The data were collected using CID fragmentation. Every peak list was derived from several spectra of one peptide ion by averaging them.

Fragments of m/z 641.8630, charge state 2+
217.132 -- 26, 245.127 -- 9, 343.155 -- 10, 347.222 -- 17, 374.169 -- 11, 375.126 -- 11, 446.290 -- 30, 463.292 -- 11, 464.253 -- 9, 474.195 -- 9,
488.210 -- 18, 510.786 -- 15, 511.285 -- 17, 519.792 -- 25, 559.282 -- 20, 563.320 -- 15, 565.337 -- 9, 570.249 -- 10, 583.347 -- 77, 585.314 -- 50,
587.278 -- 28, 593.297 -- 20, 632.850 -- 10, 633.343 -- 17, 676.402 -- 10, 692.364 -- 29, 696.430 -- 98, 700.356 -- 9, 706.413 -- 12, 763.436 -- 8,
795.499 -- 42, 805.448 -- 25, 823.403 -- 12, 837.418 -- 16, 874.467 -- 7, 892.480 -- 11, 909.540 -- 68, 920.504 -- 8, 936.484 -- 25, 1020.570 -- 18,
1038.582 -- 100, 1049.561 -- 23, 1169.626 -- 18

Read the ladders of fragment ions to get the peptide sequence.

The neutral mass of the precursor (m/z 641.8630, 2+) is 1281.711 Da.

Here is the y series, read from the C-terminus and starting from water plus a proton (19.018):
y(n) 347.222: +328.204 = a gap of unknown composition
y(n) 446.290: +99.068 = V
y(n) 583.347: +137.057 = H
y(n) 696.430: +113.083 = L/I
y(n) 795.499: +99.069 = V
y(n) 909.540: +114.041 = N
y(n) 1038.582: +129.042 = E
y(n) 1169.626: +131.044 = M
Gap from the last y ion to MH+: 113.09 = L/I

b ions read from the N-terminal end; the starting point is a proton (1.007):
b2 245.127: +244.120 = a gap consistent with F + P, or L/I + M
b3 374.169: +129.042 = E
b4 488.210: +114.041 = N
b5 587.278: +99.068 = V
b6 700.356: +113.078 = L/I
b7 837.418: +137.062 = H
b8 936.484: +99.066 = V
b9 1049.561: +113.077 = L/I
Step from the final b ion to the whole peptide (MH+ - H2O): 215.15 = a gap of unknown composition

These steps get as far as LMENVLHVL<gap 215.15>, leaving the gaps open. Read L as L or I.

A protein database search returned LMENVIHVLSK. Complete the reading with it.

SK weighs 215.127, for the gap of 215.15.
Total: 1281.711 Da calculated, 1281.711 Da from the precursor.

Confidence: 99%
Peak assignments: 217.132 = a2, 245.127 = b2, 343.155 = int. ENV, 347.222 = y3, 374.169 = b3, 375.126 = int. MEN, 446.290 = y4, 463.292 = int. IHVL, 464.253 = int. NVIH, 474.195 = int. MENV, 488.210 = b4, 510.786 = y9-H2O++, 511.285 = y9-NH3++, 519.792 = y9++, 559.282 = a5, 565.337 = y5-H2O, 570.249 = b5-NH3, 583.347 = y5, 585.314 = y10++, 587.278 = b5, 632.850 = prec-H2O++, 633.343 = prec-NH3++, 696.430 = y6, 700.356 = b6, 795.499 = y7, 837.418 = b7, 909.540 = y8, 936.484 = b8, 1020.570 = y9-H2O, 1038.582 = y9, 1049.561 = b9, 1169.626 = y10